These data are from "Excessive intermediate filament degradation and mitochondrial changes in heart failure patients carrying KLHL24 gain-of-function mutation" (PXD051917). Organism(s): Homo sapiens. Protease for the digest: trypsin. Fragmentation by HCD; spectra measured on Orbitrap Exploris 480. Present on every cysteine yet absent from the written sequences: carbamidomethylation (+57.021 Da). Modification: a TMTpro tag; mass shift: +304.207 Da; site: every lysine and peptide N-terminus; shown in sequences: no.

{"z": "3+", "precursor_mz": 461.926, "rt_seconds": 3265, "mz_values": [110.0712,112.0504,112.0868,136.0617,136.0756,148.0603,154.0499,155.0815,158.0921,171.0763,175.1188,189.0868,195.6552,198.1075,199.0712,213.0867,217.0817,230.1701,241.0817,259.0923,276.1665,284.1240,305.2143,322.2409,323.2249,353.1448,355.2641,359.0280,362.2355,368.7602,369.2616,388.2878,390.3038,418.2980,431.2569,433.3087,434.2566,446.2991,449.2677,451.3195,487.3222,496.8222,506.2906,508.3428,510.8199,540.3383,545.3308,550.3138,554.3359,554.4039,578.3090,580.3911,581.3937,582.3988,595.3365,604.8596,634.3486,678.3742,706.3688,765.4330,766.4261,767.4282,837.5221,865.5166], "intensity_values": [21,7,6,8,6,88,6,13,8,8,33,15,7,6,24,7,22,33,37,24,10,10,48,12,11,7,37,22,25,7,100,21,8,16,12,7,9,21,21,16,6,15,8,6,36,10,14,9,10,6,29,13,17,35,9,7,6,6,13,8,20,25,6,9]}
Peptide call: KPGESEE (confidence 0.95)
Molecular formula: C47[13C]14H100N10[15N]4O21 | Calculated monoisotopic mass: 1382.7539 Da | Species: Homo sapiens | Measured neutral mass: 1382.756 Da | Order not fixed by the main ion series: P2-G3
Peak assignments:
- y1+ +E, 148.0603
- b1++ +K, 369.2616
- b3++ +PG, 446.2991
- b4++ +E, 510.8199
- b5++ +S, 554.3359
- y2-H2O+, 259.0923
- b5-H2O++, 545.3308
- int(PGE), 284.1240
- cleaved tag, 305.2143